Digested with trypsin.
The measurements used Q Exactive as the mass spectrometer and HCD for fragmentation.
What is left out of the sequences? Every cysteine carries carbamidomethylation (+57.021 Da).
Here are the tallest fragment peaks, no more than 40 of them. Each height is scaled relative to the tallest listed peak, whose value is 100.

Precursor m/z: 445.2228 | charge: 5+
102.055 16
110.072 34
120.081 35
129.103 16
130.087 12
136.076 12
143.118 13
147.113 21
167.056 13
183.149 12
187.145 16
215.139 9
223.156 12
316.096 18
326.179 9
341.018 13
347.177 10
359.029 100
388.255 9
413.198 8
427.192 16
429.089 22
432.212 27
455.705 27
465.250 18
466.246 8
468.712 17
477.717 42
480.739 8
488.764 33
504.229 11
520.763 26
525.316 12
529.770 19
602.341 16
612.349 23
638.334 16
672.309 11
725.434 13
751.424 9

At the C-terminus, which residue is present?
Lysine [K].

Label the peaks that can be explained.
147.113 is y1 +K, 388.255 is y3 +QL, 525.316 is y4 +H, 612.349 is y5 +S, 725.434 is y6 +L, 465.250 is y8^2+ +GM[+15.9949], 529.770 is y9^2+ +E, 347.177 is b6^2+, 427.192 is b7^2+ +C, 477.717 is b8^2+ +T, 129.103 is y1-18, 130.087 is y1-17, 520.763 is y9-18^2+, 468.712 is b8-18^2+, 466.246 is internal-LSHQ, 102.055 is immonium E, 110.072 is immonium H, 120.081 is immonium F

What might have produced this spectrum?
- IAHSFHCTPIEGM[+15.9949]LSHQLK - 0.99

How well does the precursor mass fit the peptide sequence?
The calculated m/z equals 445.2227; accordingly, the error equals +0.2 ppm.

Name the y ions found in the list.
y1, y3, y4, y5, y6, y8 and y9.